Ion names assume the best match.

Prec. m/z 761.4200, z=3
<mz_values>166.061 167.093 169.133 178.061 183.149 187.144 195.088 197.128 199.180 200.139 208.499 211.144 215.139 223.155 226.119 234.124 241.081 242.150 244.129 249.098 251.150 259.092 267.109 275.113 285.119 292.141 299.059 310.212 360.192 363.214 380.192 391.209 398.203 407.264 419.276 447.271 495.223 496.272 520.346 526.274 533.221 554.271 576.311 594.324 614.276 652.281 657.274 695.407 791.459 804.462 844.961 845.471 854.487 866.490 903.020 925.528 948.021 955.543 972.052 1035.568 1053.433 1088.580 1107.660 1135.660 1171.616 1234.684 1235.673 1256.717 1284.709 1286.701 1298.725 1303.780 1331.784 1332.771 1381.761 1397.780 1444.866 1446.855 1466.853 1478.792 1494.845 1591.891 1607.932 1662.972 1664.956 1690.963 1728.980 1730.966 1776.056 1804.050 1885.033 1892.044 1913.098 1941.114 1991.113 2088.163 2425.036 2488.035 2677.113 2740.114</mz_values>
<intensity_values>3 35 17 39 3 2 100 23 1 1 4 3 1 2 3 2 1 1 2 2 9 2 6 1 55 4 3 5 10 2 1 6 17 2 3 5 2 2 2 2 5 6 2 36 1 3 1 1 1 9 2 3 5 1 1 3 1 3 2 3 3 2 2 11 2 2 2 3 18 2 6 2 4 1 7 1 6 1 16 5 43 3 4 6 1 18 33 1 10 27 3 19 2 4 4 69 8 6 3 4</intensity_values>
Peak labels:
285.119: y2
398.203: y3
594.324: y5
804.462: y7
1234.684: y11
1728.980: y15
1892.044: y16
1991.113: y17
2088.163: y18
195.088: b2
292.141: b3
391.209: b4
554.271: b5
1478.792: b13
844.961: b15^2
1885.033: b17
267.109: y2-H2O
380.192: y3-H2O
576.311: y5-H2O
167.093: a2
363.214: a4
526.274: a5
169.133: internal PV-CO
183.149: internal IP-CO
197.128: internal PV
211.144: internal IP
223.155: internal LH-CO
226.119: internal PQ
242.150: internal QL
251.150: internal LH
310.212: internal IPV
360.192: internal PVY
407.264: internal PIPV
447.271: internal PVLH
520.346: internal PIPVL
Shortlist:
  GHPVYPQLRPGYIPIPVLHE [probable]
Molecular formula: C109H164N28O26
Theoretical neutral mass: 2281.2372 Da
Intensity explained: 60%
Cleavages seen: 9 of 19
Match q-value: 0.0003
From protein: BAG family molecular chaperone regulator 3 (BAG3, O95817)
Taxon: Homo sapiens
Residues the ladder does not order: G1-H2, P6-R9, P10-I13, P14-I15, P16-V17, H19-E20

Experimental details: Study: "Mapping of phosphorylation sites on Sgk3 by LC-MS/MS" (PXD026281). The sample originates from Homo sapiens. Experimental condition: strain: HEK 293T cells (expression host); material: purified recombinant Sgk3 protein; extract: GluC digest. Peptides were generated by digestion with Glu-C. MS/MS acquired on Q Exactive. Charge deconvolution was applied to those fragments whose charge was readable.